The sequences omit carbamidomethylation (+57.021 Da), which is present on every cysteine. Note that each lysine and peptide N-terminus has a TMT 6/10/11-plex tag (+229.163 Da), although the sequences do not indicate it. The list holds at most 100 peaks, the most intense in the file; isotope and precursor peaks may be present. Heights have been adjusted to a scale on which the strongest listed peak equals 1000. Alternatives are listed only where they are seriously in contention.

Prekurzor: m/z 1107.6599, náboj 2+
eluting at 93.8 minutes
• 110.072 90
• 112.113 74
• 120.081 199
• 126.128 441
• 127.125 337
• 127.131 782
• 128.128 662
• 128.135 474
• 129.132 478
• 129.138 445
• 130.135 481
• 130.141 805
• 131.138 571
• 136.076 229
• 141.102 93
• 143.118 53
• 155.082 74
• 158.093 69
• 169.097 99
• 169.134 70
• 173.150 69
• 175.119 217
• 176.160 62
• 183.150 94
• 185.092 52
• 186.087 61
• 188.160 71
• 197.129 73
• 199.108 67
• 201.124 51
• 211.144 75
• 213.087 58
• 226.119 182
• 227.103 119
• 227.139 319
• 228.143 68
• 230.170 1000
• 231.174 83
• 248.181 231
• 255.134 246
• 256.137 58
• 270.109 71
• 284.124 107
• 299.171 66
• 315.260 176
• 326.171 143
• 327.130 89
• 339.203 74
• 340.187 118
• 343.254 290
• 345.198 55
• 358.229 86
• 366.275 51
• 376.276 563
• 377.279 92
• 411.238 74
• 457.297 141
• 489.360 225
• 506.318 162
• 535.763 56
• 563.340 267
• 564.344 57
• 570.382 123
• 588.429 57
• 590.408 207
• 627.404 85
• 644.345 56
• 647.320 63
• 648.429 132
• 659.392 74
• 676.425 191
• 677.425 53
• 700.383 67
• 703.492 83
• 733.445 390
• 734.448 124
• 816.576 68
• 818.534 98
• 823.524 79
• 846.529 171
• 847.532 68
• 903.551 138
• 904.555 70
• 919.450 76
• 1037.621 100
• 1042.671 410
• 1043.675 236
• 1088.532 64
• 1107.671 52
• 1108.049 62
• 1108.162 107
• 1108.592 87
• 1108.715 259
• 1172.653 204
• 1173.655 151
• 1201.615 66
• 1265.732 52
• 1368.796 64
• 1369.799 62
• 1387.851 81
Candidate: LYGLGIGPGDPELLTLK
Assignment confidence: confident, 99%
Other contenders: -
Theoretical neutral mass: 2213.3077 Da; Mass error: -1.1 ppm; Backbone bonds with an ion: 13 of 16; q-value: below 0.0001; Source protein: Cobalt-factor II C20-methyltransferase / precorrin-2 C20-methyltransferase (Synpcc7942_1853, Q31M36); Taxon: Synechococcus elongatus
Matched peaks:
tag reporter: 126.128
tag reporter: 127.125
tag reporter: 127.131
tag reporter: 128.128
tag reporter: 128.135
tag reporter: 129.132
tag reporter: 129.138
tag reporter: 130.135
tag reporter: 130.141
tag reporter: 131.138
immonium Y: 136.076
tag ion: 230.170
tag ion isotope: 231.174
int PGD: 270.109
a1: 315.260
int GPGD: 327.130
int PEL: 340.187
b1: 343.254
y1: 376.276
y1 isotope: 377.279
y2: 489.360
b2: 506.318
b3: 563.340
b3 isotope: 564.344
y3: 590.408
a4: 648.429
b4: 676.425
b4 isotope: 677.425
y4: 703.492
b5: 733.445
b5 isotope: 734.448
y5: 816.576
a6: 818.534
b6: 846.529
b6 isotope: 847.532
b7: 903.551
b7 isotope: 904.555
y7: 1042.671
y7 isotope: 1043.675
b10: 1172.653
b10 isotope: 1173.655
y11: 1368.796
y11 isotope: 1369.799

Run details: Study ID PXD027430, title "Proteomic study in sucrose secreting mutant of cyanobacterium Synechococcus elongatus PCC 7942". The sample originates from Synechococcus elongatus PCC 7942 = FACHB-805. Proteomic analysis of a Synechococcus elongatus PCC 7942 strain engineered for inducible sucrose secretion, to see how sucrose export changes the proteome. Samples were TMT-labelled and pooled, so the single run holds several conditions mixed together. Sample conditions: strain: PCC 7942. The proteins underwent trypsin digestion. The instrument in this experiment was Q Exactive HF.